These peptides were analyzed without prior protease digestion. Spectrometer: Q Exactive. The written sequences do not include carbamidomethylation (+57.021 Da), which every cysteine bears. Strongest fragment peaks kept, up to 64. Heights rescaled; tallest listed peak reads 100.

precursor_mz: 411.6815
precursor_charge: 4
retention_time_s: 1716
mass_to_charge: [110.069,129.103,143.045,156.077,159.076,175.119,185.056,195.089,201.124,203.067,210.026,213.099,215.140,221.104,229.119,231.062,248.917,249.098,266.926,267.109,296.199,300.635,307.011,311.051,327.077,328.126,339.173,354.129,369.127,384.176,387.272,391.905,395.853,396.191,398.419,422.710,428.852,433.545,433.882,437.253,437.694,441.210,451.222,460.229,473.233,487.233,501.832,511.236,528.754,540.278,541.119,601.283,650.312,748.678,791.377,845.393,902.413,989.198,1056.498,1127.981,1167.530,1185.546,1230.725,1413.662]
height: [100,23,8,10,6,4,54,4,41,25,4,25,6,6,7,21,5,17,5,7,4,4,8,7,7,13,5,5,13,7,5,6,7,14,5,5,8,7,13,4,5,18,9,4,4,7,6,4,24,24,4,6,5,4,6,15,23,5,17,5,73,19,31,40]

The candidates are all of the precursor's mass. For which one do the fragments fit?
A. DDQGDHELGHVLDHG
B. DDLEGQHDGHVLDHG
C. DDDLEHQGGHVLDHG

Answer: C

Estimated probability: 99%
Fragment annotation:
- immonium H, 110.069
- y11-H2O, 1167.530
- int DL-CO, 201.124
- y13, 1413.662
- a2, 203.067
- y2, 213.099
- y5, 540.278
- y10²⁺, 528.754
- y9-NH3, 902.413
- b2, 231.062
- y11, 1185.546
- y4, 441.210
- int EH-H2O, 249.098
- y10, 1056.498
- y8²⁺, 396.191
- y3, 328.126
- y9-H2O²⁺, 451.222
- int EH, 267.109
- y11³⁺, 395.853
- y12³⁺, 433.545
- int DL, 229.119
- y8, 791.377
- y4²⁺, 221.104
- y6²⁺, 339.173
- y9²⁺, 460.229
- y2-H2O, 195.089